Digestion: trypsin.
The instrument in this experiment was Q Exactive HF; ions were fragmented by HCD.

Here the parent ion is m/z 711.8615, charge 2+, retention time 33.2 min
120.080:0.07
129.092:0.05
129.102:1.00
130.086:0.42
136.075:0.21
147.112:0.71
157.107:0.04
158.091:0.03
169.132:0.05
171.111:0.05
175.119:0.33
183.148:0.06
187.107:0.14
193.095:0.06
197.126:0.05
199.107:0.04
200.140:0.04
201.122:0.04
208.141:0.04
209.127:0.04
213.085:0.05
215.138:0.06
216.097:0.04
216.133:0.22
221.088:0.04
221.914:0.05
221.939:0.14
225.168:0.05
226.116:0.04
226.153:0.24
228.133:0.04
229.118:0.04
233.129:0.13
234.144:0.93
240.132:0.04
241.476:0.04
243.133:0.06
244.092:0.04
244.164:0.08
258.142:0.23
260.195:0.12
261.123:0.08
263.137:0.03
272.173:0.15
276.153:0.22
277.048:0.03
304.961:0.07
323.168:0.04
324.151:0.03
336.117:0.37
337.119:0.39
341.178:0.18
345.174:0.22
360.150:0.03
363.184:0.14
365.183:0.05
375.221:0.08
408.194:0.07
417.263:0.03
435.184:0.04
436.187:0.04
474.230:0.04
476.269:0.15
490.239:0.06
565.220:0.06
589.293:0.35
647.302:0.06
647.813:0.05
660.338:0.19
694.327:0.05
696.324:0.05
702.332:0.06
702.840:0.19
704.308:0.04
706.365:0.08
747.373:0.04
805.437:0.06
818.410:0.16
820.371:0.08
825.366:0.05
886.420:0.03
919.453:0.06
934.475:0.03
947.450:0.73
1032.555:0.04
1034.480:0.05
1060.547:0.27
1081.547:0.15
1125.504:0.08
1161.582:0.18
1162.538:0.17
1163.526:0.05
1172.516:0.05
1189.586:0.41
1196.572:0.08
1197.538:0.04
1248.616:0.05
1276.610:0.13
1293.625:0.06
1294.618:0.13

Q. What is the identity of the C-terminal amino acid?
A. Lysine (K)

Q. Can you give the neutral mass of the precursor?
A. A neutral mass of 1421.708 Da follows from (m/z − 1.00728) × 2.

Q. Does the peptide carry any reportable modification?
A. No modification to report.

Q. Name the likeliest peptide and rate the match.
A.
  RIFQDSAELESK (99%)

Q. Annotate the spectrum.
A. 120.080 -> imm(F) | 129.102 -> y1-H2O | 130.086 -> y1-NH3 | 147.112 -> y1 | 216.133 -> y2-H2O | 234.144 -> y2 | 345.174 -> y3-H2O | 363.184 -> y3 | 365.183 -> b6-H2O 2+ | 417.263 -> b3 | 474.230 -> b8 2+ | 476.269 -> y4 | 660.338 -> b5 | 747.373 -> b6 | 818.410 -> b7 | 919.453 -> a8 | 947.450 -> b8 | 1060.547 -> b9 | 1161.582 -> a10 | 1189.586 -> b10 | 1248.616 -> y11-H2O | 1276.610 -> b11

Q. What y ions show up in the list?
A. y1, y2, y3 and y4.

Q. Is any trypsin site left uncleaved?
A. No cut occurred after R1, so the count is 1.

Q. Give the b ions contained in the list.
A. b3, b5, b6, b7, b8, b9, b10 and b11.

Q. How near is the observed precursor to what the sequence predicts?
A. The computed m/z is 711.8648; the error is therefore -4.6 ppm.